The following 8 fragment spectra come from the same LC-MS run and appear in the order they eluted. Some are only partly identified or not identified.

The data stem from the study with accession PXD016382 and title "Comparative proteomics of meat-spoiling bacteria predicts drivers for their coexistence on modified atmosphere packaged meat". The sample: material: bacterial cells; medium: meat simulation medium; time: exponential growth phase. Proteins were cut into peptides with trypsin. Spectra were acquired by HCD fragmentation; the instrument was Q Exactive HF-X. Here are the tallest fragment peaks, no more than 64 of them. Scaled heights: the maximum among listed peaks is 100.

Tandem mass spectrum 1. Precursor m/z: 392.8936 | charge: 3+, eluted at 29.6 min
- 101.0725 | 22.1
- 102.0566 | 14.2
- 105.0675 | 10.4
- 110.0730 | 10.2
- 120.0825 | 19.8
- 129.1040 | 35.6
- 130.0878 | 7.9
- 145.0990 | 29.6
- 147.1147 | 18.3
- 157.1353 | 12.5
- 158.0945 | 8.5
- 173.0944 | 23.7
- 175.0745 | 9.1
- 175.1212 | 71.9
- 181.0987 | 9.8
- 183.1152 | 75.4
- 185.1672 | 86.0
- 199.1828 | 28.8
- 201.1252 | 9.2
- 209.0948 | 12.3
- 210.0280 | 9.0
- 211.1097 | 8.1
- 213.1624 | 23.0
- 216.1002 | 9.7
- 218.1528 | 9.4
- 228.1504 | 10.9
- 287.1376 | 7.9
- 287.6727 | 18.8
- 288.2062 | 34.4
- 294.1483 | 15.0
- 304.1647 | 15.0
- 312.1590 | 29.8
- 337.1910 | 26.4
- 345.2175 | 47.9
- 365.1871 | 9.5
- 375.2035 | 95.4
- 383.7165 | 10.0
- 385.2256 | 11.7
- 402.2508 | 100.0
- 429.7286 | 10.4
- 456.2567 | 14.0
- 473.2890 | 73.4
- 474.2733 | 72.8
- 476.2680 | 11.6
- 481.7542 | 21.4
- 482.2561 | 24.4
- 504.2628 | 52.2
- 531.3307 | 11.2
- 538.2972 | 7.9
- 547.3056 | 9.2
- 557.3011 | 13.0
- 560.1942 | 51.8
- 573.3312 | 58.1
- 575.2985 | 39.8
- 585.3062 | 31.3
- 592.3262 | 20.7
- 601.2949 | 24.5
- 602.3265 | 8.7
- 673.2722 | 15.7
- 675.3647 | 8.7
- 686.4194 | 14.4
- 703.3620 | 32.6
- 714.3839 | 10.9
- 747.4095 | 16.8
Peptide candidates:
- VLSQDTDKLR isolated at M+2 90%
Measured neutral mass: 1175.659 Da (M+2 peak); Order not fixed by the main ion series: S3-Q4, D5-T6, D7-K8
Explained peaks: 101.0725 imm. Q; 158.0945 y1-NH3; 175.1212 y1; 185.1672 a2; 213.1624 b2; 288.2062 y2; 429.7286 y7-NH3^2+; 481.7542 y8^2+; 482.2561 y8^2+ isotope; 531.3307 y4; 538.2972 y9^2+; 747.4095 y6

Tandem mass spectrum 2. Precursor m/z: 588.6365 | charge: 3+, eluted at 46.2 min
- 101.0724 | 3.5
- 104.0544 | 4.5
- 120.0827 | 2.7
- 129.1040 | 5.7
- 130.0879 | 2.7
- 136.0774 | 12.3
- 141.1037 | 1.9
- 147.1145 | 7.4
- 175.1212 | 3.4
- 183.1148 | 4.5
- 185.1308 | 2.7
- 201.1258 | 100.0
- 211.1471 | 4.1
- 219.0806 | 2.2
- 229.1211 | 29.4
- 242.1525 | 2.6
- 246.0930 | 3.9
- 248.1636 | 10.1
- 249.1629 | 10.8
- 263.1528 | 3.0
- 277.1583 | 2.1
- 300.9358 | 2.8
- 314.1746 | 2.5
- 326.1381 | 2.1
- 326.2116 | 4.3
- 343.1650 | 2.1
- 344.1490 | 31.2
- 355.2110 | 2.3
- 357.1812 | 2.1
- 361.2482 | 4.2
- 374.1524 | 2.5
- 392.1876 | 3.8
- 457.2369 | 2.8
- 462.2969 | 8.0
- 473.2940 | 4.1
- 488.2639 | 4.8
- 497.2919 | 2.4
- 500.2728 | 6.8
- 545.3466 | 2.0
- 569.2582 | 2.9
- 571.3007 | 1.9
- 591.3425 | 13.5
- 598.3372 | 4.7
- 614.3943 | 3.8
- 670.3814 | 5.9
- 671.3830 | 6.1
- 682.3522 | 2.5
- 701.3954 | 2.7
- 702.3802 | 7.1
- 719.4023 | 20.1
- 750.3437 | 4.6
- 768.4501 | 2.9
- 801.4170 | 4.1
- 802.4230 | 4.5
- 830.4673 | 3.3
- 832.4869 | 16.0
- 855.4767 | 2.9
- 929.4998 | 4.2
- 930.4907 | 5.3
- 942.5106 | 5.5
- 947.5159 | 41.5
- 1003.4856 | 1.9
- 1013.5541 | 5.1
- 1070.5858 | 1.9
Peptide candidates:
- LYDLNMASSGLTAAHAK isolated at M+1 55%
- LYDLN[Deamidated]MASSGLTAAHAK 45%
A deamidated peptide is hard to tell from a heavier isotope of the unmodified one.
Protein: FAD-dependent oxidoreductase (KII88_06195, A0AB35G018); Protein's organism: Leuconostoc gelidum; Measured neutral mass: 1762.888 Da (M+1 peak)
Explained peaks (first sequence): 104.0544 imm. M; 129.1040 y1-H2O; 130.0879 y1-NH3; 136.0774 imm. Y; 147.1145 y1; 201.1258 y2-NH3; 249.1629 a2; 277.1583 b2; 343.1650 internal DLN; 355.2110 y3; 392.1876 b3; 497.2919 y5; 598.3372 y6; 750.3437 b6; 768.4501 y8; 855.4767 y9; 942.5106 y10; 1013.5541 y11

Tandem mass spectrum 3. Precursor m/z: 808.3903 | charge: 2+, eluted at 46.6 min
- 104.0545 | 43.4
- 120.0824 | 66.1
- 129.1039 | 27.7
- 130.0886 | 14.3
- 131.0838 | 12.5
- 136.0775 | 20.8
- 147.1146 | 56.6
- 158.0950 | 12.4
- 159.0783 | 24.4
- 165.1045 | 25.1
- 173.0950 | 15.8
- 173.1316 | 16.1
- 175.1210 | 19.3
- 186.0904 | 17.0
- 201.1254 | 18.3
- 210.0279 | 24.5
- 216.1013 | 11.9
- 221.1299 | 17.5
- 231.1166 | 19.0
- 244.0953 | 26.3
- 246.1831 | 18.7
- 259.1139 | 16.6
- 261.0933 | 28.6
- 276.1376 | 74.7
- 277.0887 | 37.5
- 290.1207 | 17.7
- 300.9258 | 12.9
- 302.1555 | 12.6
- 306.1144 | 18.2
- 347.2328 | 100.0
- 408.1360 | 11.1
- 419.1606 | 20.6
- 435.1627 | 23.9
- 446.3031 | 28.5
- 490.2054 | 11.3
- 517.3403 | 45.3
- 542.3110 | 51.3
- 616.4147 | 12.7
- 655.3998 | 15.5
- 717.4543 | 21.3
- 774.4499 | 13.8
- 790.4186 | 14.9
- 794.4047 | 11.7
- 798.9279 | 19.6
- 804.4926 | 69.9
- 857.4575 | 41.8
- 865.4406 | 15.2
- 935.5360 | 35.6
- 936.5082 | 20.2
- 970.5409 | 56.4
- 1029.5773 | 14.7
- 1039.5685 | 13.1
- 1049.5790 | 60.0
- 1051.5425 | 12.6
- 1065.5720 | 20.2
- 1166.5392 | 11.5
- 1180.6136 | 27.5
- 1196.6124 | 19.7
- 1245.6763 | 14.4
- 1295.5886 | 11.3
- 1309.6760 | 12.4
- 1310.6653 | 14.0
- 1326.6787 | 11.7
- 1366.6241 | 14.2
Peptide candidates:
- SAM[Oxidation]EMNMSTVAVTVK isolated at M+1 70%
- SAMEM[Oxidation]NMSTVAVTVK isolated at M+1 30%
The fragments leave the site open.
Protein: Small ribosomal subunit protein uS11 (rpsK, A0AB35G0P9); Protein's organism: Leuconostoc gelidum; Measured neutral mass: 1614.766 Da (M+1 peak)
Explained peaks (first sequence): 104.0545 imm. M; 129.1039 y1-H2O; 130.0886 y1-NH3; 131.0838 a2; 147.1146 y1; 159.0783 b2; 246.1831 y2; 306.1144 b3; 347.2328 y3; 435.1627 b4; 446.3031 y4; 517.3403 y5; 616.4147 y6; 717.4543 y7; 804.4926 y8; 935.5360 y9; 1049.5790 y10; 1180.6136 y11; 1309.6760 y12

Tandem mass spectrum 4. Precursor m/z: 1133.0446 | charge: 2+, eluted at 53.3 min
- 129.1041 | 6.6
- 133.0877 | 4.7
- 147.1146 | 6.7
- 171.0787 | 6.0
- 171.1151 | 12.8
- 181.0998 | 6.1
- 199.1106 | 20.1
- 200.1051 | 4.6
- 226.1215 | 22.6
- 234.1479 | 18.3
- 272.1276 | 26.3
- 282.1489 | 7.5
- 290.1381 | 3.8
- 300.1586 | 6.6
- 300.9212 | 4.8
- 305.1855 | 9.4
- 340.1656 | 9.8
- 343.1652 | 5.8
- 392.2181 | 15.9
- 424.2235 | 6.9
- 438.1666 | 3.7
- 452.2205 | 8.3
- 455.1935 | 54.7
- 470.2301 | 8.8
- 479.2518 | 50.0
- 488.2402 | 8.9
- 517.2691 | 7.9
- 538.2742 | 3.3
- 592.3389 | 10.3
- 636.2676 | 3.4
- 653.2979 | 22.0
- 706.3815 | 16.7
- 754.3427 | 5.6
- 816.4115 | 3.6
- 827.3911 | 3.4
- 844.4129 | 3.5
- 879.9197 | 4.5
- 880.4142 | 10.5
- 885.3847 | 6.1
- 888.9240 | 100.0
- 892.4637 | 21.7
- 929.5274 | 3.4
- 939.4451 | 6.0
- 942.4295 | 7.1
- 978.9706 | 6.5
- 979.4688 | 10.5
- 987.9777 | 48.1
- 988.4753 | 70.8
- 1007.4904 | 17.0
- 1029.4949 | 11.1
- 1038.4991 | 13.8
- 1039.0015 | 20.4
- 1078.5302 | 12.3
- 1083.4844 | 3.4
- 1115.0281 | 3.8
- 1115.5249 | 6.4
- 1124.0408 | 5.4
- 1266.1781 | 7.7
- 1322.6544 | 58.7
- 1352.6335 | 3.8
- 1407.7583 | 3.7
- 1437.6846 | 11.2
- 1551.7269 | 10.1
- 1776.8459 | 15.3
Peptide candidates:
- STTPTPQNDPFADWNISSASK isolated at M+1 99%
Protein: Cell division protein FtsZ (ftsZ, A0AB35FYJ2); Protein's organism: Leuconostoc gelidum; Measured neutral mass: 2264.075 Da (M+1 peak); Order not fixed by the main ion series: S1-T2, P6-Q7, P10-F11
Explained peaks: 129.1041 y1-H2O; 147.1146 y1; 171.0787 b2-H2O; 171.1151 internal TP-CO; 181.0998 internal TP-H2O; 199.1106 internal TP; 226.1215 internal PQ; 234.1479 y2; 272.1276 b3-H2O; 282.1489 internal TTP-H2O; 290.1381 b3; 300.1586 internal TTP; 305.1855 y3; 340.1656 internal PQN; 392.2181 y4; 424.2235 internal PTPQ; 455.1935 internal PQND; 470.2301 b5-H2O; 479.2518 y5; 488.2402 b5; 592.3389 y6; 653.2979 internal PTPQND; 706.3815 y7; 879.9197 y16-H2O^2+; 880.4142 y16-NH3^2+; 888.9240 y16^2+; 892.4637 y8; 939.4451 y17^2+; 942.4295 b9; 978.9706 y18-H2O^2+; 979.4688 y18-NH3^2+; 987.9777 y18^2+; 988.4753 y18^2+ isotope; 1007.4904 y9; 1029.4949 y19-H2O^2+; 1038.4991 y19^2+; 1039.0015 y19^2+ isotope; 1078.5302 y10; 1322.6544 y12; 1437.6846 y13; 1551.7269 y14; 1776.8459 y16

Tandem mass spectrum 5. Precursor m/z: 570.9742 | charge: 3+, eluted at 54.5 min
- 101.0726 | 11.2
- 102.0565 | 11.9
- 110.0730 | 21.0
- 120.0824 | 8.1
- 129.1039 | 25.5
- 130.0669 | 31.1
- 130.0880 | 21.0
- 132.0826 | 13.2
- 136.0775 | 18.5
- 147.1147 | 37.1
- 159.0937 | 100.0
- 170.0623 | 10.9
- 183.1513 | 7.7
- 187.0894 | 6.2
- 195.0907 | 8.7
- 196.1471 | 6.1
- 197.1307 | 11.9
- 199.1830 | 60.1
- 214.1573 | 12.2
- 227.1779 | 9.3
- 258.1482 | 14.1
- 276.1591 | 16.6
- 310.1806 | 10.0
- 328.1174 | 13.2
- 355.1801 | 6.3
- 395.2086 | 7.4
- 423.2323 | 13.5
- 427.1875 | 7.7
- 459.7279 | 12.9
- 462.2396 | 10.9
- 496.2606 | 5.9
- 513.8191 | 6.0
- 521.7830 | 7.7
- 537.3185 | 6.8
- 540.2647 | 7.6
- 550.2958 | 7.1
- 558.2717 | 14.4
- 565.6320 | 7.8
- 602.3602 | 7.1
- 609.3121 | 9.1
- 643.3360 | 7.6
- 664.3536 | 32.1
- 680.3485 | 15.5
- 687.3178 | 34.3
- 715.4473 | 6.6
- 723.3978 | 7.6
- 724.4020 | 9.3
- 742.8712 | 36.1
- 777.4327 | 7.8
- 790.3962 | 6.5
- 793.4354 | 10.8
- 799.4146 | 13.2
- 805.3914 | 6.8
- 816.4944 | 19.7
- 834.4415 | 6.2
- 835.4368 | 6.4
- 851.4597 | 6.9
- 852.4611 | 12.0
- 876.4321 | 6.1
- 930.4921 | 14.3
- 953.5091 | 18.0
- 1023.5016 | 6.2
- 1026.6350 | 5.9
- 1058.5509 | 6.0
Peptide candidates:
- LIDT[Dehydrated]EVQHLAFWEK 40%
- LID[Dehydrated]TEVQHLAFWEK 25%
- LIDTE[Dehydrated]VQHLAFWEK 20%
The fragments leave the site open.
Protein: VOC family protein (KII88_01870, A0AB35FXA3); Protein's organism: Leuconostoc gelidum; Measured neutral mass: 1709.901 Da
Explained peaks (first sequence): 101.0726 imm. Q; 102.0565 imm. E; 110.0730 imm. H; 120.0824 imm. F; 129.1039 y1-H2O; 130.0880 y1-NH3; 147.1147 y1; 159.0937 imm. W; 199.1830 a2; 227.1779 b2; 258.1482 y2-H2O; 276.1591 y2; 328.1174 internal DT[Dehydrated]E; 427.1875 internal DT[Dehydrated]EV; 462.2396 y3; 609.3121 y4; 680.3485 y5; 742.8712 y12^2+; 793.4354 y6; 799.4146 y13^2+; 930.4921 y7; 1058.5509 y8

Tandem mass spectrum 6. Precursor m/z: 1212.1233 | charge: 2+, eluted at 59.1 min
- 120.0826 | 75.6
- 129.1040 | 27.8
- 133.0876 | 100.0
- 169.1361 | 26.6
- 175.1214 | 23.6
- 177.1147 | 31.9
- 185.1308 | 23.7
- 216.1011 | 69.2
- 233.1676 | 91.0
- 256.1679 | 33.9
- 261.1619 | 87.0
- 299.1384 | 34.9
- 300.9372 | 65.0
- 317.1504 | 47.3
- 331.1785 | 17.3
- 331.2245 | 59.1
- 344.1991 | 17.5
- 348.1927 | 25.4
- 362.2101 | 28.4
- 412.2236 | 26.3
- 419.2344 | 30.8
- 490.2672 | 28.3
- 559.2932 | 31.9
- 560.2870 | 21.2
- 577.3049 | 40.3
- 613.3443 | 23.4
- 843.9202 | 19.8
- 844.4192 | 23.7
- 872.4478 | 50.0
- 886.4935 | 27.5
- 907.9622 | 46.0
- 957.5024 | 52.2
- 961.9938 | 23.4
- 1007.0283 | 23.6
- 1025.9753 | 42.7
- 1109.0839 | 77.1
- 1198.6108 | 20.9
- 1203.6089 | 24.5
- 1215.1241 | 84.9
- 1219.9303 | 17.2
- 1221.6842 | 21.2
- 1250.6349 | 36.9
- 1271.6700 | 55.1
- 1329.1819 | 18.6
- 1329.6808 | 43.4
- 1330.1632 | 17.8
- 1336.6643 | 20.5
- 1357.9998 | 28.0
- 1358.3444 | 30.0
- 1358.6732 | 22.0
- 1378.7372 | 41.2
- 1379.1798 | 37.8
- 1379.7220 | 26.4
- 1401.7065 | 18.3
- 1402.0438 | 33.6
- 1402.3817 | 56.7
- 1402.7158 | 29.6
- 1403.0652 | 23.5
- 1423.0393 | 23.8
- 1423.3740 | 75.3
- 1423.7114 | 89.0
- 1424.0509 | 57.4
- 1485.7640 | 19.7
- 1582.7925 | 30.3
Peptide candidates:
- ALAAGDIDINAFQ[Deamidated]HYAFLAASNK isolated at M+1 35%
Measured neutral mass: 2422.232 Da (M+1 peak)
Explained peaks: 120.0826 imm. F; 129.1040 y1-H2O; 185.1308 b2; 256.1679 b3; 261.1619 y2; 348.1927 y3; 419.2344 y4; 490.2672 y5; 1250.6349 y11; 1582.7925 y14

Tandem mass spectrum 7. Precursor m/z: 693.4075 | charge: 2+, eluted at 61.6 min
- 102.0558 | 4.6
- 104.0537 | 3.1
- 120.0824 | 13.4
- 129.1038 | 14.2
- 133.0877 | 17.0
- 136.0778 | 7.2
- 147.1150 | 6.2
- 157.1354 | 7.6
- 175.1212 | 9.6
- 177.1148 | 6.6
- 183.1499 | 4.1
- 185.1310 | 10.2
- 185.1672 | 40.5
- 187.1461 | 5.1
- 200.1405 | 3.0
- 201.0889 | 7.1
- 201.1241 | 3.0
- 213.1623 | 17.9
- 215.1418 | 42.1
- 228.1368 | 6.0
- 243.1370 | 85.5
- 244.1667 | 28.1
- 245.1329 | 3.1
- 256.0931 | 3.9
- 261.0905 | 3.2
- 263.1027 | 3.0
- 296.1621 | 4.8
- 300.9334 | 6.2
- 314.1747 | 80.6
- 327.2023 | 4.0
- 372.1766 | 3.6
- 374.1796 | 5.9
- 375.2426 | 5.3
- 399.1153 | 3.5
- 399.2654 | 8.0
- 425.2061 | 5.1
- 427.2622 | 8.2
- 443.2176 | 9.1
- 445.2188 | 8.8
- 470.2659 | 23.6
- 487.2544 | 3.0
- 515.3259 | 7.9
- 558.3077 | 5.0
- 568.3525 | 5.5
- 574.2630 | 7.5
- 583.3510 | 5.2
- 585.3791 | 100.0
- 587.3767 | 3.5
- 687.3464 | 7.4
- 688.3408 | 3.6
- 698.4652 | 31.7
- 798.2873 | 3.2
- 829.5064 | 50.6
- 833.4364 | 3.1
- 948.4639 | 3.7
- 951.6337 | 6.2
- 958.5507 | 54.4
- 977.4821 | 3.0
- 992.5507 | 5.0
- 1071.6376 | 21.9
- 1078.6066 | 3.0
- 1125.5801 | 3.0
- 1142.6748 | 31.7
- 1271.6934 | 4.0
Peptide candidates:
- IEALEMIPISLR isolated at M+1 99%
Protein: o-succinylbenzoate synthase (menC, A0A9Q3XVE0); Protein's organism: Leuconostoc gasicomitatum; Measured neutral mass: 1384.800 Da (M+1 peak); Order not fixed by the main ion series: I1-E2, P8-I9, S10-L11
Explained peaks: 102.0558 imm. E; 104.0537 imm. M; 157.1354 internal AL-CO; 175.1212 y1; 185.1310 internal AL; 201.0889 internal EA; 201.1241 internal IS; 215.1418 a2; 243.1370 b2; 245.1329 internal MI; 296.1621 b3-H2O; 314.1747 b3; 374.1796 internal LEM; 375.2426 y3; 399.2654 a4; 427.2622 b4; 443.2176 internal EALE; 445.2188 internal ALEM; 568.3525 y5-NH3; 585.3791 y5; 687.3464 b6; 698.4652 y6; 829.5064 y7; 958.5507 y8; 1071.6376 y9; 1142.6748 y10

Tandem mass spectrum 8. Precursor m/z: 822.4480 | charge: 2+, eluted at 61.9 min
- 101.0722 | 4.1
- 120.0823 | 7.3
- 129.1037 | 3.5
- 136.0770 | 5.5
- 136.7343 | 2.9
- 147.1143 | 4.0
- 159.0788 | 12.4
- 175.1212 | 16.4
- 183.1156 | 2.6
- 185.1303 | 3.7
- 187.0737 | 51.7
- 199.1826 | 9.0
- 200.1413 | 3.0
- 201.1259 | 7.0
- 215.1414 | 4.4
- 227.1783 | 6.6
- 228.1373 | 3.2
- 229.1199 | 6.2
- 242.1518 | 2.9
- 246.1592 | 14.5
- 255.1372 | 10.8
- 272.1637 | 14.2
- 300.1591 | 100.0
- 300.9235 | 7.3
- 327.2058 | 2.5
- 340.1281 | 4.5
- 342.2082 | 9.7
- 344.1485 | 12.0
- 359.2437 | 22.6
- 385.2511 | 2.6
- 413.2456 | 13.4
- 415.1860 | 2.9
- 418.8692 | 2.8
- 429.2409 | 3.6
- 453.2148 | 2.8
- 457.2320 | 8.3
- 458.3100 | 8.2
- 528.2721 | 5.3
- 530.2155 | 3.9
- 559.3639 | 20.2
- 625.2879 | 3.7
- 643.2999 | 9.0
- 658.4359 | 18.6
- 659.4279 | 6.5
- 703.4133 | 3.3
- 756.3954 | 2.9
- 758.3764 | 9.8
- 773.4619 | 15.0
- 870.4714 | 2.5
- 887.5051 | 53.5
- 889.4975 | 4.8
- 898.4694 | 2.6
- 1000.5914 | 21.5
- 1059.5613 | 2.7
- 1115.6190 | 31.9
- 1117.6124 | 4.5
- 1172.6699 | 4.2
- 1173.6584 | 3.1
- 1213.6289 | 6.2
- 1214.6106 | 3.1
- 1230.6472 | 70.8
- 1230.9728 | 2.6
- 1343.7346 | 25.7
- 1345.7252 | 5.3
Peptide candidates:
- DALLDDINDVTVLAR isolated at M+1 99%
Protein: Histidinol dehydrogenase (hisD, A0AB35FXW0); Protein's organism: Leuconostoc gelidum; Measured neutral mass: 1642.881 Da (M+1 peak); Order not fixed by the main ion series: D1-A2
Explained peaks: 159.0788 a2; 175.1212 y1; 183.1156 internal VT-H2O; 185.1303 internal AL; 187.0737 b2; 199.1826 internal LL-CO; 200.1413 internal IN-CO; 201.1259 internal VT; 227.1783 internal LL; 228.1373 internal IN; 229.1199 internal LD; 246.1592 y2; 272.1637 a3; 300.1591 b3; 342.2082 internal LLD; 344.1485 internal LDD; 359.2437 y3; 385.2511 a4; 413.2456 b4; 457.2320 internal LLDD; 458.3100 y4; 528.2721 b5; 559.3639 y5; 625.2879 b6-H2O; 643.2999 b6; 658.4359 y6; 773.4619 y7; 870.4714 y8-NH3; 887.5051 y8; 1000.5914 y9; 1115.6190 y10; 1213.6289 y11-NH3; 1230.6472 y11; 1343.7346 y12